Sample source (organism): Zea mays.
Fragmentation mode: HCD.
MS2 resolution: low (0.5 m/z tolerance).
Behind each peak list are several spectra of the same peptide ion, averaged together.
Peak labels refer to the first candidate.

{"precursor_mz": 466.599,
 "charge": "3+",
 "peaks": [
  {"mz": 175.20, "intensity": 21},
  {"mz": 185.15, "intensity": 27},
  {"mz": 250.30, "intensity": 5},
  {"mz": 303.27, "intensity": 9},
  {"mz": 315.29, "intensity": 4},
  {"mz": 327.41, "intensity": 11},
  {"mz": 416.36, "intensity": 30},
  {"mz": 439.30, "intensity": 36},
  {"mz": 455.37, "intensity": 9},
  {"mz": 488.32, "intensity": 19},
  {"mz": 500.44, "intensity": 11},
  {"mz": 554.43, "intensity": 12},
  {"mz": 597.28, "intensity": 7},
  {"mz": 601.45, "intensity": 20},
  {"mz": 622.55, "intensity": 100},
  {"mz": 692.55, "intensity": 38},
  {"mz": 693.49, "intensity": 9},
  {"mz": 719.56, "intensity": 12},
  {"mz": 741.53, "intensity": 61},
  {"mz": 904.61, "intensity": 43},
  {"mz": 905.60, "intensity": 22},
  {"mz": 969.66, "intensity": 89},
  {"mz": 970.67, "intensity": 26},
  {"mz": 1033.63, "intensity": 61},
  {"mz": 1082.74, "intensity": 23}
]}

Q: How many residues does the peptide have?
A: 12 residues in total.

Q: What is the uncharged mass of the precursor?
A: 1396.775 Da, found by subtracting 1.00728 from the m/z and multiplying the difference by 3.

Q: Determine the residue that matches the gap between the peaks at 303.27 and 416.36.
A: The interval measures 113.09 and matches leucine or isoleucine (L/I), residue mass 113.08.

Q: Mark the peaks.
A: 303.27 (y2 +RK), 416.36 (y3 +L), 692.55 (y5 +M[Oxidation]E), 904.61 (y7 +VL), 1033.63 (y8 +E), 622.55 (y10²⁺ +PL), 693.49 (y5 iso1), 905.60 (y7 iso1)

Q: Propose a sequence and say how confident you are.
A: GPPLEVLM[Oxidation]ELRK
Assignment confidence: 0.99

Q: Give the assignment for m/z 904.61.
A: At m/z 904.61: y7, corresponding to the last 7 residues (VLMELRK), charge 1+.

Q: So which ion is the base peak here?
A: What appears at m/z 622.55 is y10²⁺, namely the last 10 residues (PLEVLMELRK), charge 2+.

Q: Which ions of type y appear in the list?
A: y2, y3, y5, y7, y8 and y10.